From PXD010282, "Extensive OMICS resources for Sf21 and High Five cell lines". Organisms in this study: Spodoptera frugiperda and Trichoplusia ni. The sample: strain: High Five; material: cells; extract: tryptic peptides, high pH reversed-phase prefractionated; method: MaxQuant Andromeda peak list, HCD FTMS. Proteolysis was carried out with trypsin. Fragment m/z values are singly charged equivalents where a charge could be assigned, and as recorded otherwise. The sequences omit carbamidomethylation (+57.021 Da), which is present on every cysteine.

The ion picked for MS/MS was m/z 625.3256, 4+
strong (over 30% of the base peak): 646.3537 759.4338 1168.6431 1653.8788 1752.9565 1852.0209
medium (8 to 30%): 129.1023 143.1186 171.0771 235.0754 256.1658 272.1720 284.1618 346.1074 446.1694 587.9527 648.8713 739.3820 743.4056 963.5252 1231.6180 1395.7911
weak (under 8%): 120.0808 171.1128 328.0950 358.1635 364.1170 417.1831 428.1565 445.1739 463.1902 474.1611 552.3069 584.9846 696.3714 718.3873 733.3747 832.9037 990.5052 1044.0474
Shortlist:
- (ac)-AGLESM(ox)VVEEVKPAEKPVDREK (high)
Modified residues: acetylation on the N-terminus and oxidation on M6; Formula: C107H180N28O38S; Calculated mass: 2497.2734 Da; Intensity explained: 75%; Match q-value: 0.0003; Source protein: Histone deacetylase complex subunit SAP18 (LOC113498124, A0A7E5W004); Observed mass: 2497.273 Da; Residues whose order the peaks leave open: A1-G2, E4-M6, P13-K16, V18-K22
Fragment matches:
  129.1023 y1-H2O
  143.1186 int(GL-CO)
  171.0771 b2
  171.1128 int(GL)
  235.0754 int(SM(ox))
  256.1658 a3
  284.1618 b3
  346.1074 int(ESM(ox)-H2O)
  358.1635 int(VEE)
  364.1170 int(ESM(ox))
  463.1902 int(ESM(ox)V)
  584.9846 y15³⁺
  646.3537 y5
  648.8713 y11²⁺
  743.4056 y6
  1168.6431 y10
  1395.7911 y12
  1653.8788 y14
  1752.9565 y15
  1852.0209 y16